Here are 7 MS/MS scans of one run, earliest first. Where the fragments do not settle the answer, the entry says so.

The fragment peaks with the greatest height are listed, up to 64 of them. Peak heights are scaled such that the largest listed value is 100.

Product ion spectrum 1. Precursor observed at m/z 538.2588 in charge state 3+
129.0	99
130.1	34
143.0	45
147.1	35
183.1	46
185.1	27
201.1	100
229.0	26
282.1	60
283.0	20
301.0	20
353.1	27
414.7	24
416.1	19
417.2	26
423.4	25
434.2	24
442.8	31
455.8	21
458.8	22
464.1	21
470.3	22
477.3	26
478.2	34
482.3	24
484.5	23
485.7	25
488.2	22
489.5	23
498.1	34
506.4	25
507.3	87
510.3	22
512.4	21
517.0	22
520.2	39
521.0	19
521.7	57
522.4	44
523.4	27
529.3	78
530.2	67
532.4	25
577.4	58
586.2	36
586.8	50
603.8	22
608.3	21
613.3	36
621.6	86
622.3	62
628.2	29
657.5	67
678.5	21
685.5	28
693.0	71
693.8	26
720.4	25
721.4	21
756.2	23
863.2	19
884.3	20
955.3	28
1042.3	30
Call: EVAAAESAQQH[Carbamidomethyl]ASEK
Confidence: 75%
Not ruled out: other (confidence 25%)
Observed mass: 1611.755 Da
Interpreted peaks:
129.0 y(1)-H2O
147.1 y(1)
201.1 a(2)
229.0 b(2)
282.1 b(3)-H2O
353.1 b(4)-H2O
417.2 y(4)-NH3
434.2 y(4)
442.8 y(7)++
478.2 y(8)++
484.5 b(10)-H2O++
521.7 y(9)++
532.4 precursor-H2O+++
586.2 y(10)++
621.6 y(11)++
628.2 y(5)
657.5 y(12)++
693.0 y(13)++
756.2 y(6)
884.3 y(7)
955.3 y(8)
1042.3 y(9)

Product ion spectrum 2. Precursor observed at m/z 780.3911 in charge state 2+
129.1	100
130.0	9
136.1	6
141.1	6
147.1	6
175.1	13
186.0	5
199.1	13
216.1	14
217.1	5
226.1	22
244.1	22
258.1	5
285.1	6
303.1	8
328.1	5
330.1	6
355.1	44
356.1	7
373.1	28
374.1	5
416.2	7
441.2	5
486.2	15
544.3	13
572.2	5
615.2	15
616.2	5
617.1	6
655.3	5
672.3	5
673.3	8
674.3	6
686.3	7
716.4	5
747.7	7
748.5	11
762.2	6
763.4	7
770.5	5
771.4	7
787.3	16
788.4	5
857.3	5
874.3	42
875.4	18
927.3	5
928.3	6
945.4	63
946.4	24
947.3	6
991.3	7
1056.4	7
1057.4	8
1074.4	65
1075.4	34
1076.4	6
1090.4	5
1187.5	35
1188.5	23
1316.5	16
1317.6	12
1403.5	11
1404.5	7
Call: [Carbamidomethyl]-VSELEASNEQLQR
Confidence: 85%
Not ruled out: other (confidence 15%)
Observed mass: 1558.768 Da
Interpreted peaks:
129.1 a(1)
175.1 y(1)
216.1 a(2)
226.1 b(2)-H2O
244.1 b(2)
285.1 y(2)-H2O
303.1 y(2)
355.1 b(3)-H2O
356.1 b(3)-H2O isotope
373.1 b(3)
374.1 b(3) isotope
416.2 y(3)
486.2 b(4)
544.3 y(4)
615.2 b(5)
616.2 b(5) isotope
655.3 y(5)-H2O
673.3 y(5)
686.3 b(6)
771.4 precursor-H2O++
787.3 y(6)
788.4 y(6) isotope
857.3 y(7)-NH3
874.3 y(7)
875.4 y(7) isotope
927.3 y(8)-H2O
928.3 y(8)-NH3
945.4 y(8)
946.4 y(8) isotope
1056.4 y(9)-H2O
1057.4 y(9)-NH3
1074.4 y(9)
1075.4 y(9) isotope
1187.5 y(10)
1188.5 y(10) isotope
1316.5 y(11)
1317.6 y(11) isotope
1403.5 y(12)
1404.5 y(12) isotope

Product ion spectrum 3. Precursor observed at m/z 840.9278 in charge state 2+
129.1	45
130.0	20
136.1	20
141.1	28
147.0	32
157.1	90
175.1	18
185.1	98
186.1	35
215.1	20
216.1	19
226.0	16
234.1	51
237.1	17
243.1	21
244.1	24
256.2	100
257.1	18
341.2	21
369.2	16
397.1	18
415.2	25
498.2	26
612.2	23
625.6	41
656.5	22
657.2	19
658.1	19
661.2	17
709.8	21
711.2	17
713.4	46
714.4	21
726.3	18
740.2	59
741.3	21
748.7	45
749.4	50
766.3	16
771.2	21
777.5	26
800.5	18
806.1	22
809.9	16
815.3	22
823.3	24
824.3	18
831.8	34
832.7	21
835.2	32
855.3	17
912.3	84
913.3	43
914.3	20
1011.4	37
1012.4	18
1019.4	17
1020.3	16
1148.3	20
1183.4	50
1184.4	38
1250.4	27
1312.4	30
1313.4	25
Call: AIALED[Carbamidomethyl]VGDKNTYSK
Confidence: 70%
Not ruled out: AIALE[Carbamidomethyl]DVGDKNTYSK (confidence 5%); other (confidence 25%)
Observed mass: 1679.841 Da
Interpreted peaks for the first candidate:
129.1 y(1)-H2O
136.1 imm Y
147.0 y(1)
157.1 a(2)
185.1 b(2)
234.1 y(2)
256.2 b(3)
341.2 a(4)
369.2 b(4)
397.1 y(3)
498.2 b(5) or y(4)
612.2 y(5)
713.4 y(12)++
740.2 y(6)
741.3 y(6) isotope
748.7 y(13)++
831.8 precursor-H2O++
855.3 y(7)
912.3 y(8)
913.3 y(8) isotope
1011.4 y(9)
1012.4 y(9) isotope
1183.4 y(10)
1184.4 y(10) isotope
1312.4 y(11)
1313.4 y(11) isotope

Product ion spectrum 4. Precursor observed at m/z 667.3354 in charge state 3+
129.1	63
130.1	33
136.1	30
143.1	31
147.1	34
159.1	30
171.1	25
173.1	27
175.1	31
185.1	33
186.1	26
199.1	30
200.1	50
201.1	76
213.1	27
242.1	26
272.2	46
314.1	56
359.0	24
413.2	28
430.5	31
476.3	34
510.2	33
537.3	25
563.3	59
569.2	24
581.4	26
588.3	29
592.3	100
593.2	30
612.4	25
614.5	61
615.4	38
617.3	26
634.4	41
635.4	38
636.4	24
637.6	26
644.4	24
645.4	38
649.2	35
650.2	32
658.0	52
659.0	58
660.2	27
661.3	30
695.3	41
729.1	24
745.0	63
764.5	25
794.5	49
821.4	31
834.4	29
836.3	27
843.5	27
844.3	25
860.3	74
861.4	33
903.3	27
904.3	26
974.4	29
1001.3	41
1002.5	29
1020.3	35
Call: AEIVVVDNGENPEAPH[Carbamidomethyl]PR
Confidence: 75%
Not ruled out: other (confidence 25%)
Observed mass: 1998.984 Da
Interpreted peaks:
173.1 a(2)
175.1 y(1)
201.1 b(2)
272.2 y(2)
314.1 b(3)
413.2 b(4)
563.3 y(4)
617.3 y(5)-NH3
634.4 y(5)
637.6 y(11)++ or y(17)-H2O+++
661.3 precursor-H2O+++
695.3 y(12)++
745.0 y(13)++
794.5 y(14)++
860.3 y(7)
861.4 y(7) isotope
974.4 y(8)

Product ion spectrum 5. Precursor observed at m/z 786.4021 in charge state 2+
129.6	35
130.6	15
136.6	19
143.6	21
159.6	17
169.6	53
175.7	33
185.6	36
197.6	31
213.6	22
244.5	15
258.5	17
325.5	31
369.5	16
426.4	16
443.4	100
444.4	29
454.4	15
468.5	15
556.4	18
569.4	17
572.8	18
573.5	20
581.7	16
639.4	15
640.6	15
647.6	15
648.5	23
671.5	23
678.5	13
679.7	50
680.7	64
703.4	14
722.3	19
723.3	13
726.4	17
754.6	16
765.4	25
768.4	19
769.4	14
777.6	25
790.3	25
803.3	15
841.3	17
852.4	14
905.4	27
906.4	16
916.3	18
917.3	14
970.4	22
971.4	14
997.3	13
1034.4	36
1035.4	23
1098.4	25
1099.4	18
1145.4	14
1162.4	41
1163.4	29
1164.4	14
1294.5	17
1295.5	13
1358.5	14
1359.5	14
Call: VIPVQEDSM[Oxidation]IPGNR selected as M+1
Confidence: 99%
Observed mass: 1570.790 Da (M+1 peak)
Interpreted peaks:
443.4 y(4)
444.4 y(4) isotope
556.4 y(5)
581.7 y(10)++
648.5 b(6)-H2O
679.7 y(12)++
703.4 y(6)
790.3 y(7)
905.4 y(8)
906.4 y(8) isotope
997.3 b(9)-H2O
1034.4 y(9)
1035.4 y(9) isotope
1145.4 y(10)-NH3
1162.4 y(10)
1163.4 y(10) isotope
1358.5 y(12)
1359.5 y(12) isotope

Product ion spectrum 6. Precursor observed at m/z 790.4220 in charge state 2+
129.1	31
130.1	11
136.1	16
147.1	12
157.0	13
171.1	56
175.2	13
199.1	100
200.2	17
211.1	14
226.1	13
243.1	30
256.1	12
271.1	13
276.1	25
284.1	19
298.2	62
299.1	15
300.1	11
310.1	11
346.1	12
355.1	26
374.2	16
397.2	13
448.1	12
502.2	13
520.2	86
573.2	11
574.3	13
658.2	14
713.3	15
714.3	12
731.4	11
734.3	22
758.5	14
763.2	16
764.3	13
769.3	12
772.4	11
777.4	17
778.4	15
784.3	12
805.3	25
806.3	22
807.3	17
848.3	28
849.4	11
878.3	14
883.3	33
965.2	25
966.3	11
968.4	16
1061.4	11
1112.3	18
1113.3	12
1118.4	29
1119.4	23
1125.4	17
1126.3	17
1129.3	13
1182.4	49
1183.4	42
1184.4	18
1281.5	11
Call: VVVVGGGYAGM[Oxidation]NLAQK selected as M+1
Confidence: 99%
Observed mass: 1578.829 Da (M+1 peak)
Interpreted peaks:
129.1 y(1)-H2O
136.1 imm Y
147.1 y(1)
171.1 a(2)
199.1 b(2)
298.2 b(3)
346.1 y(3)
397.2 b(4)
573.2 y(5)
713.3 b(8)-H2O
731.4 b(8)
777.4 y(7)
784.3 b(9)-H2O
848.3 y(8)
849.4 y(8) isotope
1125.4 y(11)
1182.4 y(12)
1183.4 y(12) isotope
1281.5 y(13)

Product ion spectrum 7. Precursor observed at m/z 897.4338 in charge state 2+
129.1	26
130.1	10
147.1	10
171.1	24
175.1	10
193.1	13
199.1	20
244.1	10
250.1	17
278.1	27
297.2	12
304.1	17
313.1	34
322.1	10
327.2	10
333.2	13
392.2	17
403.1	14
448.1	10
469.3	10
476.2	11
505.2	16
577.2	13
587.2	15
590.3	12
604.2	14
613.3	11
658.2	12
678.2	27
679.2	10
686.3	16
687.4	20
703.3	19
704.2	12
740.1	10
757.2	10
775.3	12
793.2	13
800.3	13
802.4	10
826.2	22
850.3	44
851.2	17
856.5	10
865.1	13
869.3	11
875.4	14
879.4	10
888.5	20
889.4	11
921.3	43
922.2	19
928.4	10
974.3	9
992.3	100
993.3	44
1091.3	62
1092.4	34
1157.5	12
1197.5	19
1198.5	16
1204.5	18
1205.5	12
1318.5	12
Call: VVNYNLVAAGDTDEE[Carbamidomethyl]K
Confidence: 65%
Not ruled out: other (confidence 35%)
Observed mass: 1792.853 Da
Interpreted peaks:
147.1 y(1)
171.1 a(2)
199.1 b(2)
313.1 b(3)
333.2 y(2)
448.1 a(4)
476.2 b(4)
577.2 y(4)
590.3 b(5)
678.2 y(5)
679.2 y(5) isotope
686.3 b(6)-NH3
703.3 b(6)
793.2 y(6)
802.4 b(7)
850.3 y(7)
851.2 y(7) isotope
888.5 precursor-H2O++
921.3 y(8)
922.2 y(8) isotope
974.3 y(9)-H2O
992.3 y(9)
993.3 y(9) isotope
1091.3 y(10)
1092.4 y(10) isotope
1204.5 y(11)
1205.5 y(11) isotope
1318.5 y(12)

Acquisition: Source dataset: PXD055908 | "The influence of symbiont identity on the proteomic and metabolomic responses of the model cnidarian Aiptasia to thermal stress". This one is from Exaiptasia diaphana. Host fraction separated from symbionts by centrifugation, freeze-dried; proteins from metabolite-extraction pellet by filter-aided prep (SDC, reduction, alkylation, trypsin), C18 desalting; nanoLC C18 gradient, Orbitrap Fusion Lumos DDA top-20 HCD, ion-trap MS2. Conditions of this sample: material: host tissue fraction (symbionts removed). Enzyme used for proteolysis: trypsin. Peptides were fragmented with HCD and the spectra were recorded on Orbitrap Fusion Lumos. Fragment masses are of low resolution, good to about 0.5 m/z.